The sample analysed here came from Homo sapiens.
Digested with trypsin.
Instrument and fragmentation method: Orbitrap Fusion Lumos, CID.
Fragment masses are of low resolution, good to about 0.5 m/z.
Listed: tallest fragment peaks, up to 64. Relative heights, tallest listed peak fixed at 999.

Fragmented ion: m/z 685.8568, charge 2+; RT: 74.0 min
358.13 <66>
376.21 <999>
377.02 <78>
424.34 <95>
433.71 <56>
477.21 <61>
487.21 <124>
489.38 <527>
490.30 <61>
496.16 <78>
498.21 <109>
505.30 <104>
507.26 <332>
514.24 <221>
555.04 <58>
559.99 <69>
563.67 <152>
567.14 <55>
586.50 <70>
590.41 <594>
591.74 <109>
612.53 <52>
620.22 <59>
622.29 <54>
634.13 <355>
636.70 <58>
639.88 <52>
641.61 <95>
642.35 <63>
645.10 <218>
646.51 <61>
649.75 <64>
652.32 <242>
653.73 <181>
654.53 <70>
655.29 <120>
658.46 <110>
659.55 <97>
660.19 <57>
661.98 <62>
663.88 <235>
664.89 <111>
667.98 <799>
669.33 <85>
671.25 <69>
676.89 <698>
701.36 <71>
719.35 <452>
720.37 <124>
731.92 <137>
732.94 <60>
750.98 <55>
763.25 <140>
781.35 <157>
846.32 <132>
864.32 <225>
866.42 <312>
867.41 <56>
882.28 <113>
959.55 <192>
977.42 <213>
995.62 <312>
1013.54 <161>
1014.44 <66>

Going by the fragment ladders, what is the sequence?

Precursor neutral mass is 1369.699 Da (m/z 685.8568, charge state 2+).

y ladder, read from the C-terminal end, beginning with water plus a proton (19.018):
y1 376.21: +357.19 = K(+229.16)
y2 489.38: +113.17 = L/I
y3 590.41: +101.03 = T
y4 719.35: +128.94 = E
y5 866.42: +147.07 = possibly F, or M(+15.99)
y6 1013.54: +147.12 = F
Final y -> MH+: 357.17 = possibly K(+229.16)

b-ion ladder, read starting at the N-terminus, from a single proton (1.007):
b ion 358.13: +357.12 = possibly K(+229.16)
b ion 505.30: +147.17 = F
b ion 652.32: +147.02 = possibly F, or M(+15.99)
b ion 781.35: +129.03 = E
b ion 882.28: +100.93 = T
Mass difference, last b ion to MH+ minus H2O: 470.42 = possibly K(+229.16) + L/I (order not shown)

That gives [357.12 Da]F[147.02 Da]ETLK(+229.16); these steps do not settle the rest. Read L as L or I.

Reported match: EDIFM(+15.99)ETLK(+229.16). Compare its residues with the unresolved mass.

357.12 = EDI (calculated 357.154)
147.02 = M(+15.99) (calculated 147.035)
Total: 1369.700 Da calculated, 1369.699 Da from the precursor.

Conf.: near certain
What each peak is: 358.13 is b3+, 376.21 is y1+, 377.02 is y1+ M+1, 433.71 is y5++, 477.21 is a4+, 487.21 is b4-H2O+, 489.38 is y2+, 490.30 is y2+ M+1, 505.30 is b4+, 507.26 is y6++, 590.41 is y3+, 652.32 is b5+, 676.89 is precursor-H2O++, 701.36 is y4-H2O+, 719.35 is y4+, 720.37 is y4+ M+1, 763.25 is b6-H2O+, 781.35 is b6+, 864.32 is b7-H2O+, 866.42 is y5+, 867.41 is y5+ M+1, 882.28 is b7+, 977.42 is b8-H2O+, 1013.54 is y6+, 1014.44 is y6+ M+1